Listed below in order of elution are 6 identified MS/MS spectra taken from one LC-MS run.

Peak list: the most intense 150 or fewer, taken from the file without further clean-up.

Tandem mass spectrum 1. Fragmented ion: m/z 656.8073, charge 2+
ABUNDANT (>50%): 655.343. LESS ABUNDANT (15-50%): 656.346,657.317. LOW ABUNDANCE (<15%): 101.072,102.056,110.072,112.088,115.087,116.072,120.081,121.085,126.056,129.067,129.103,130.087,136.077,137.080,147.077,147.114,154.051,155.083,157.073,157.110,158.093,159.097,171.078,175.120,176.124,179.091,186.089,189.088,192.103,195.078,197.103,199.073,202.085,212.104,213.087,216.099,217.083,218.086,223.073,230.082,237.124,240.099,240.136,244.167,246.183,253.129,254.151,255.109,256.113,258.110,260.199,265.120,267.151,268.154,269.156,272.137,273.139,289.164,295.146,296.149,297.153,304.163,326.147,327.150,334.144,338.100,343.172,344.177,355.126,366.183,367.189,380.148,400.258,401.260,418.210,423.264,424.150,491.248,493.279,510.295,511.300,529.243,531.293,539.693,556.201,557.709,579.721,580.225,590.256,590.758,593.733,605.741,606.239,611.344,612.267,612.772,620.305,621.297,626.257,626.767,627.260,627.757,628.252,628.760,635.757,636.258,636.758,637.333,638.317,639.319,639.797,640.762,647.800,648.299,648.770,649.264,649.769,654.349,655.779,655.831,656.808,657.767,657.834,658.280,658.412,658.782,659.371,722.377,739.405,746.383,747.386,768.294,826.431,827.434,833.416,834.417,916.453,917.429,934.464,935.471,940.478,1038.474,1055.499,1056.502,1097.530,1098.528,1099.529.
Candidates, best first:
1. EQDNSQTSYLK (99%)
Molecular formula: C54H85N15O23
Precursor error: +4.4 ppm
Explained intensity: 15%
Protein: Lon protease homolog, mitochondrial (PIM1, Q5A6N1)
Position in protein: 293-303
Neutral mass: 1311.600 Da
Assigned peaks: 147.114 = y1; 260.199 = y2; 423.264 = y3; 510.295 = y4; 611.344 = y5; 739.405 = y6; 826.431 = y7; 940.478 = y8; 1055.499 = y9; 258.110 = b2; 129.103 = y1-H2O; 130.087 = y1-NH3; 722.377 = y6-NH3; 1038.474 = y9-NH3; 240.099 = b2-H2O; 355.126 = b3-H2O; 556.201 = b5-H2O; 102.056 = a1; 647.800 = p-H2O^2; 648.299 = p-NH3^2; 656.808 = p^2; 101.072 = Q immonium; 136.077 = Y immonium; 137.080 = Y immonium+i; 511.300 = y4+i; 827.434 = y7+i; 1056.502 = y9+i
Looks chimeric with: SEYTSSQLNER, 2+, precursor 657.31. Ions: 175.120 = y1; 217.083 = b2; 304.163 = y2; 380.148 = b3; 418.210 = y3; 531.293 = y4; 746.383 = y6; 833.416 = y7; 934.464 = y8; 1097.530 = y9

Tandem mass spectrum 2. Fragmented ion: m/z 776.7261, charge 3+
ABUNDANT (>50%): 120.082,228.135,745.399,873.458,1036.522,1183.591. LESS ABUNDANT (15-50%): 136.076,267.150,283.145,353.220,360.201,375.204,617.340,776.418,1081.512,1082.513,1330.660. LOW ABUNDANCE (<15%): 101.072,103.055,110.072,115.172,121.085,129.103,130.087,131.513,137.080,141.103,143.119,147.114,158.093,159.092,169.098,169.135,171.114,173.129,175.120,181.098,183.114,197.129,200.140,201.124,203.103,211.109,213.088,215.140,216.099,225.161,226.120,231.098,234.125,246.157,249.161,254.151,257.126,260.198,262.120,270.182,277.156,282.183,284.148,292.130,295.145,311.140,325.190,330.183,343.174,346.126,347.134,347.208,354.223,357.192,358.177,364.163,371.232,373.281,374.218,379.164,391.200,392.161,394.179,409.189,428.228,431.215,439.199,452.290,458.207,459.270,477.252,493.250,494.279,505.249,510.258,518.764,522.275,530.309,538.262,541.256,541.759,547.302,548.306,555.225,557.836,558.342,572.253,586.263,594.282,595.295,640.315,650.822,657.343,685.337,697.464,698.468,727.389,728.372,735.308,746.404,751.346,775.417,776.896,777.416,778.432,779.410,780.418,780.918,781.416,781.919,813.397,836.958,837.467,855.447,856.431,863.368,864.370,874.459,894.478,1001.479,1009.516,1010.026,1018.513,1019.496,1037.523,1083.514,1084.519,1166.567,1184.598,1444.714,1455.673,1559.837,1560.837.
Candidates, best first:
1. FYTEDIPDEQHQQPVQLLK (90%)
Molecular formula: C105H158N26O34
Precursor error: +5.6 ppm
Explained intensity: 19%
Protein: Elf1p (ELF1, A0A1D8PTY4)
Position in protein: 482-500
Neutral mass: 2327.156 Da
Assigned peaks: 147.114 = y1; 260.198 = y2; 373.281 = y3; 697.464 = y6; 1559.837 = y13; 780.418 = y13^2; 836.958 = y14^2; 894.478 = y15^2; 1009.516 = y17^2; 311.140 = b2; 129.103 = y1-H2O; 130.087 = y1-NH3; 394.179 = b3-H2O; 283.145 = a2; 101.072 = Q immonium; 110.072 = H immonium; 120.082 = F immonium; 136.076 = Y immonium; 121.085 = F immonium+i; 137.080 = Y immonium+i; 284.148 = a2+i; 698.468 = y6+i; 780.918 = y13^2+i; 781.416 = y13^2+2i; 781.919 = y13^2+3i; 1010.026 = y17^2+i; 1560.837 = y13+i

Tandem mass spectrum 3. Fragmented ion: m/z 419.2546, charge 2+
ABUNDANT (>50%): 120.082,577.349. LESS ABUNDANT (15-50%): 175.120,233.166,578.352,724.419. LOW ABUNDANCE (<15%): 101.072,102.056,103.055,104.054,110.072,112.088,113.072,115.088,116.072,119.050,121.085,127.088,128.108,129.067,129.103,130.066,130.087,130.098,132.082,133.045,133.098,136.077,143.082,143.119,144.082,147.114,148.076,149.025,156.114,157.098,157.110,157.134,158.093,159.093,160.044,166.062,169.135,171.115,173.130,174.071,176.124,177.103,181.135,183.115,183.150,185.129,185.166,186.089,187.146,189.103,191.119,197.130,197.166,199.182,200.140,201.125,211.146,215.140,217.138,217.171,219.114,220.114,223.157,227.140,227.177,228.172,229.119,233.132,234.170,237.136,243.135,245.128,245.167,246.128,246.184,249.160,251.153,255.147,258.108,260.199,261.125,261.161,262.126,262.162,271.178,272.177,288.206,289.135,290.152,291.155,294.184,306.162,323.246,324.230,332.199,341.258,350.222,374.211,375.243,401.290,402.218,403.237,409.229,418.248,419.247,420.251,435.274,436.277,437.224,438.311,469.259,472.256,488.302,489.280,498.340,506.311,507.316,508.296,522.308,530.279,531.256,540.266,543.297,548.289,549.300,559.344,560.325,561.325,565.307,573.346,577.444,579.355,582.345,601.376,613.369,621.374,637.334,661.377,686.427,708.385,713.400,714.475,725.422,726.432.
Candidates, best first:
1. LFAAFIR (99%)
Molecular formula: C42H64N10O8
Precursor error: +4.5 ppm
Explained intensity: 63%
Protein: Mitochondrial 54S ribosomal protein YmL16 (MRPL6, A0A1D8PRP9)
Position in protein: 199-205
Neutral mass: 836.495 Da
Assigned peaks: 175.120 = y1; 288.206 = y2; 435.274 = y3; 506.311 = y4; 577.349 = y5; 724.419 = y6; 261.161 = b2; 332.199 = b3; 403.237 = b4; 157.110 = y1-H2O; 158.093 = y1-NH3; 271.178 = y2-NH3; 488.302 = y4-H2O; 489.280 = y4-NH3; 560.325 = y5-NH3; 233.166 = a2; 375.243 = a4; 115.088 = int. AA-CO; 143.082 = int. AA; 191.119 = int. FA-CO; 219.114 = int. FA; 290.152 = int. FAA; 437.224 = int. FAAF; 112.088 = R-NH3 immonium; 120.082 = F immonium; 121.085 = F immonium+i; 176.124 = y1+i; 234.170 = a2+i; 262.162 = b2+i; 291.155 = int. FAA+i; 436.277 = y3+i; 507.316 = y4+i; 561.325 = y5-NH3+i; 578.352 = y5+i; 579.355 = y5+2i; 725.422 = y6+i; 726.432 = y6+2i

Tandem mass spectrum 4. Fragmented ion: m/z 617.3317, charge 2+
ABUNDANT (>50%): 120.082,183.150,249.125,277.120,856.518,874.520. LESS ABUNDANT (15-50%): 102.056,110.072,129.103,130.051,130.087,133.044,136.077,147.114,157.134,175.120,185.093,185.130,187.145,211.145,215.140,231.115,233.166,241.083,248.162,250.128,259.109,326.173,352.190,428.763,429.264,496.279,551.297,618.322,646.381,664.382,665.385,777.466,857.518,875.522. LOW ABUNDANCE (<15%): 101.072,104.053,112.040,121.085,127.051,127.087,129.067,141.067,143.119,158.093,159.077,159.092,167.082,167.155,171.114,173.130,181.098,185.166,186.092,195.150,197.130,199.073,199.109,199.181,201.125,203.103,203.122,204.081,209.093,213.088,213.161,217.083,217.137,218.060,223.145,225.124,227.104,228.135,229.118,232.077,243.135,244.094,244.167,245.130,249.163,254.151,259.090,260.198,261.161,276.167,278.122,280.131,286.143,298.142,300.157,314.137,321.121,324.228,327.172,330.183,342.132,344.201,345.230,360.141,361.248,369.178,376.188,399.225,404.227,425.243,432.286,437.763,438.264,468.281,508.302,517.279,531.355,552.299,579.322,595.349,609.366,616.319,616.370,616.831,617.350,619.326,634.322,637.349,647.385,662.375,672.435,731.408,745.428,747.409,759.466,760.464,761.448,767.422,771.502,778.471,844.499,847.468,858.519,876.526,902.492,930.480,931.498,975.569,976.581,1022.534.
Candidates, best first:
1. [+42.0106]-SETPLLFQTR (99%)
Molecular formula: C55H88N14O18
Precursor error: +7.1 ppm
Explained intensity: 31%
Protein: CBS domain-containing protein (CAALFM_C207080CA, Q59Z37)
Position in protein: 2-11
Neutral mass: 1232.649 Da
Assigned peaks: 175.120 = y1; 276.167 = y2; 404.227 = y3; 551.297 = y4; 664.382 = y5; 777.466 = y6; 874.520 = y7; 437.763 = y7^2; 975.569 = y8; 130.051 = b1; 360.141 = b3; 158.093 = y1-NH3; 428.763 = y7-H2O^2; 241.083 = b2-H2O; 342.132 = b3-H2O; 102.056 = a1; 324.228 = int. PLL; 101.072 = Q immonium; 120.082 = F immonium; 121.085 = F immonium+i; 429.264 = y7-H2O^2+i; 438.264 = y7^2+i; 552.299 = y4+i; 665.385 = y5+i; 778.471 = y6+i; 875.522 = y7+i; 876.526 = y7+2i; 976.581 = y8+i
Looks chimeric with: EFVPLDVALTK, 2+, precursor 616.35. Ions: 147.114 = y1; 248.162 = y2; 277.120 = b2; 361.248 = y3; 376.188 = b3; 432.286 = y4; 531.355 = y5; 646.381 = y6; 759.466 = y7; 856.518 = y8

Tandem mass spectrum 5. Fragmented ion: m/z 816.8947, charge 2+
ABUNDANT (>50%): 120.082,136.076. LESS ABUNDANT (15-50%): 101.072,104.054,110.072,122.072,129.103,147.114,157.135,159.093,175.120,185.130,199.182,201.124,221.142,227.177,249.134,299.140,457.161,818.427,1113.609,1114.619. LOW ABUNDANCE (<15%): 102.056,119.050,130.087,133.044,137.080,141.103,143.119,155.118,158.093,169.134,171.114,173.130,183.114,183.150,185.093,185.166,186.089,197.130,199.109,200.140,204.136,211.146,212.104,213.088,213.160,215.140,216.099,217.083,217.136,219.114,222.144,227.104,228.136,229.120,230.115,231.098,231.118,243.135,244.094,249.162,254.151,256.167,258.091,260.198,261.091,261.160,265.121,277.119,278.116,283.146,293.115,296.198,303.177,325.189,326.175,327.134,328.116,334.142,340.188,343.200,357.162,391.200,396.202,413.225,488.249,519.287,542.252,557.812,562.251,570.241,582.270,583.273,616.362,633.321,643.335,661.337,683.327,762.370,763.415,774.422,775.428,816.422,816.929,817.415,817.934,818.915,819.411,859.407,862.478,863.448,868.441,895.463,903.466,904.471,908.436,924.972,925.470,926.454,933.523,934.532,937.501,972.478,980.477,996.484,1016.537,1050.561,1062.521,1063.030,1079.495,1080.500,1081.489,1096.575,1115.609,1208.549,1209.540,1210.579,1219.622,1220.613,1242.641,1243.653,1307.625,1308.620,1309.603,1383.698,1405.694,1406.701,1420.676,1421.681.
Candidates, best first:
1. EFMEYAVFPC[+57.0215]VLK (90%)
Molecular formula: C77H113N15O20S2
Precursor error: +1.3 ppm
Explained intensity: 22%
Protein: Eukaryotic translation initiation factor 5B (FUN12, Q5A782)
Position in protein: 872-884
Neutral mass: 1631.775 Da
Assigned peaks: 147.114 = y1; 260.198 = y2; 616.362 = y5; 763.415 = y6; 862.478 = y7; 933.523 = y8; 1096.575 = y9; 277.119 = b2; 129.103 = y1-H2O; 130.087 = y1-NH3; 102.056 = a1; 357.162 = int. PC[+57.0215]V; 104.054 = M immonium; 120.082 = F immonium; 133.044 = C(cam) immonium; 136.076 = Y immonium; 137.080 = Y immonium+i; 934.532 = y8+i

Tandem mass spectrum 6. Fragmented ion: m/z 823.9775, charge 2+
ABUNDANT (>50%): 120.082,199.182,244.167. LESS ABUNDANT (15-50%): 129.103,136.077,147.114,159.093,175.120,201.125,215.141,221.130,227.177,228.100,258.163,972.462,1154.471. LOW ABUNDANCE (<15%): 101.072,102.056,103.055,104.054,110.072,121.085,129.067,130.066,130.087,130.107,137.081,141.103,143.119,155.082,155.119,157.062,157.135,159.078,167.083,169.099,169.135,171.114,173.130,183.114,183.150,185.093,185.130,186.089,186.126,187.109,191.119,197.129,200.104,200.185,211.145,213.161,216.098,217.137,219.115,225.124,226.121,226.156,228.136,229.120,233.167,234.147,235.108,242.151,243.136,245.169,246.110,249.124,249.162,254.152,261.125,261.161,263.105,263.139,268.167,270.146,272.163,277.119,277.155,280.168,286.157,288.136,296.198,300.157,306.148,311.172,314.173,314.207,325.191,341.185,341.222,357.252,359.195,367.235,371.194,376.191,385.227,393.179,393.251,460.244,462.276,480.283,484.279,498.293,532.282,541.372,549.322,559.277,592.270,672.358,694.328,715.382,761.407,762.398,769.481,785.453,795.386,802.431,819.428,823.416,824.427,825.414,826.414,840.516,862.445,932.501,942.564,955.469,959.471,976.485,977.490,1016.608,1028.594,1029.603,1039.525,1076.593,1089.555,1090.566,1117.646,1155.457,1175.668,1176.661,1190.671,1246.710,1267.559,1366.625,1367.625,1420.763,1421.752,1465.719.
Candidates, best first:
1. LLSSAFSTAVEALIPK (99%)
Molecular formula: C76H127N17O23
Precursor error: +6.9 ppm
Explained intensity: 37%
Protein: Ecm29p (ECM29, A0A1D8PKU7)
Position in protein: 711-726
Neutral mass: 1645.940 Da
Assigned peaks: 147.114 = y1; 244.167 = y2; 357.252 = y3; 541.372 = y5; 769.481 = y7; 840.516 = y8; 1028.594 = y10; 1175.668 = y11; 1246.710 = y12; 1420.763 = y14; 227.177 = b2; 314.207 = b3; 129.103 = y1-H2O; 130.087 = y1-NH3; 226.156 = y2-H2O; 462.276 = y9-H2O^2; 296.198 = b3-H2O; 199.182 = a2; 228.100 = int. SSA-H2O; 246.110 = int. SSA; 254.152 = int. TAV-H2O; 272.163 = int. TAV; 288.136 = int. SAF-H2O; 300.157 = int. AVE; 306.148 = int. SAF; 314.173 = int. EAL; 359.195 = int. LSSA; 371.194 = int. AVEA; 393.179 = int. SSAF; 102.056 = E immonium; 120.082 = F immonium; 121.085 = F immonium+i; 130.107 = y1-H2O+i; 200.185 = a2+i; 245.169 = y2+i; 1029.603 = y10+i; 1176.661 = y11+i

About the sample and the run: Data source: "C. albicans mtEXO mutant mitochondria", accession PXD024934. The biological source of the sample is Candida albicans. Experimental condition: material: isolated mitochondria; extract: FASP trypsin digest. Digestion was done with trypsin. The measurements used LTQ Orbitrap Elite as the mass spectrometer and HCD for fragmentation.